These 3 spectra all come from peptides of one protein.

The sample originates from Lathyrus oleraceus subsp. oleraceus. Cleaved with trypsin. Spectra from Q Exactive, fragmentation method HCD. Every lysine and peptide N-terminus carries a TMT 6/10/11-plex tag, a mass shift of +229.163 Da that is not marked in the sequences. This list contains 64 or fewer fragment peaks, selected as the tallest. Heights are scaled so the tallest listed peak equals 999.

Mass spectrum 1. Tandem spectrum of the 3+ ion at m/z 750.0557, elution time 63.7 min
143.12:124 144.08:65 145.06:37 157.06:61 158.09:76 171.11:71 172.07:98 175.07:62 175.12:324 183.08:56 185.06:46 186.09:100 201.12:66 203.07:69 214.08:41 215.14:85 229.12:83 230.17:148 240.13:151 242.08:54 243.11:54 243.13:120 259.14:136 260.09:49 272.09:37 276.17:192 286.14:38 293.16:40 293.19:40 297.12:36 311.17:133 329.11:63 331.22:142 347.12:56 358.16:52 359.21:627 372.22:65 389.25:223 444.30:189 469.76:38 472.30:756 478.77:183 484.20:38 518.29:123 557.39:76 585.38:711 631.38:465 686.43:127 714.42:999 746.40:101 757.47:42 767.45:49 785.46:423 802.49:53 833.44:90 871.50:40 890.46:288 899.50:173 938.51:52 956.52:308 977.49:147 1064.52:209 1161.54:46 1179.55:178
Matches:
1) EILEANGLDSSGSDLEITR (0.99)
Assigned peaks: 143.12 [internal GL-CO], 144.08 [internal NG-CO], 145.06 [internal SG], 157.06 [internal SS-H2O], 158.09 [y1-NH3], 171.11 [internal GL], 172.07 [internal NG], 175.07 [internal SS], 175.12 [y1], 185.06 [internal DS-H2O], 186.09 [internal AN], 201.12 [internal LD-CO], 203.07 [internal DS], 215.14 [internal IT], 229.12 [internal LD], 230.17 [intact tag], 242.08 [internal GSD-H2O], 243.11 [internal ANG], 243.13 [internal LE], 259.14 [y2-NH3], 260.09 [internal GSD], 276.17 [y2], 286.14 [internal GLD], 331.22 [a1], 347.12 [internal DSSG], 358.16 [internal DLE], 359.21 [b1], 372.22 [y3-NH3], 389.25 [y3], 444.30 [a2], 472.30 [b2], 518.29 [y4], 557.39 [a3], 585.38 [b3], 631.38 [y5], 686.43 [a4], 714.42 [b4], 746.40 [y6], 757.47 [a5], 767.45 [b5-H2O], 785.46 [b5], 833.44 [y7], 871.50 [a6], 890.46 [y8], 899.50 [b6], 938.51 [b7-H2O], 956.52 [b7], 977.49 [y9], 1064.52 [y10], 1161.54 [y11-H2O], 1179.55 [y11]

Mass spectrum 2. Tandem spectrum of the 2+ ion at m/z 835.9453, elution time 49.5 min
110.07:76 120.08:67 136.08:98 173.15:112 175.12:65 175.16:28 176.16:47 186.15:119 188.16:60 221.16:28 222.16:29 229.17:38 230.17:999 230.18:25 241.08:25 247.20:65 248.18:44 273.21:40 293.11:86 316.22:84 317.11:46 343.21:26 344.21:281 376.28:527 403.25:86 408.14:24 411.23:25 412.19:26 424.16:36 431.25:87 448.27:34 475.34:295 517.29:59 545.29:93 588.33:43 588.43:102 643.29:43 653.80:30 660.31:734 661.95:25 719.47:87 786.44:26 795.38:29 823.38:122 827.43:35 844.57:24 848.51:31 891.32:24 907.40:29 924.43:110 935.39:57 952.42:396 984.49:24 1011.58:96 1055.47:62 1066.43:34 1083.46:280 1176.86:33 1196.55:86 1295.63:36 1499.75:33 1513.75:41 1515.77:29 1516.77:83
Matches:
1) NSNDYEMIVK (0.99)
Assigned peaks: 136.08 [imm(Y)], 230.17 [intact tag], 293.11 [internal YE], 316.22 [a1], 317.11 [internal SND], 344.21 [b1], 376.28 [y1], 403.25 [a2], 408.14 [internal DYE], 424.16 [internal YEM], 431.25 [b2], 475.34 [y2], 517.29 [a3], 545.29 [b3], 588.43 [y3], 643.29 [b4-NH3], 660.31 [b4], 719.47 [y4], 795.38 [a5], 823.38 [b5], 827.43 [precursor-NH3++], 848.51 [y5], 924.43 [a6], 935.39 [b6-NH3], 952.42 [b6], 1011.58 [y6], 1055.47 [a7], 1066.43 [b7-NH3], 1083.46 [b7], 1196.55 [b8]

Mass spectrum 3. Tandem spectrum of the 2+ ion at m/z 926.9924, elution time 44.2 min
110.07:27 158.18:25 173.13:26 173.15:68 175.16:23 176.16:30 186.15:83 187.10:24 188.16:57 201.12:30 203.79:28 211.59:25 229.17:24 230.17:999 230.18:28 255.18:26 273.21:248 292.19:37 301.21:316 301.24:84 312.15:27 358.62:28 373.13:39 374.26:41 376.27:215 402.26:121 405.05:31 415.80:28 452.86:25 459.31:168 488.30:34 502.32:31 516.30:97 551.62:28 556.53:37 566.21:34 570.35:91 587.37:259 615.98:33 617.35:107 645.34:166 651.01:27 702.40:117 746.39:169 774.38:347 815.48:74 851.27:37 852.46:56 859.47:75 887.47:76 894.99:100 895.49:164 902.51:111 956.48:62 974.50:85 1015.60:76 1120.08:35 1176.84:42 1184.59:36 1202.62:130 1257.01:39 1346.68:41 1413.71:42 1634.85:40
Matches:
1) ATNEELSLDQM[+15.9949]K (0.99)
Assigned peaks: 230.17 [intact tag], 273.21 [a1], 301.21 [b1], 373.13 [internal NEE], 374.26 [a2], 376.27 [y1], 402.26 [b2], 459.31 [y2-CH4SO], 488.30 [a3], 516.30 [b3], 587.37 [y3-CH4SO], 617.35 [a4], 645.34 [b4], 702.40 [y4-CH4SO], 774.38 [b5], 815.48 [y5-CH4SO], 859.47 [a6], 887.47 [b6], 894.99 [precursor-CH4SO++], 895.49 [precursor-CH4SO++ 13C], 902.51 [y6-CH4SO], 956.48 [b7-H2O], 974.50 [b7], 1015.60 [y7-CH4SO], 1184.59 [b9-H2O], 1202.62 [b9], 1413.71 [b11-CH4SO]

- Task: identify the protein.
  Poly [ADP-ribose] polymerase (KIW84_074439, A0A9D4VTX5, Pisum sativum).

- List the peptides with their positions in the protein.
  ATNEELSLDQMK (68-79), EILEANGLDSSGSDLEITR (80-98), NSNDYEMIVK (597-606).

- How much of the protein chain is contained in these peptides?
  Coverage 5% (41/813 residues).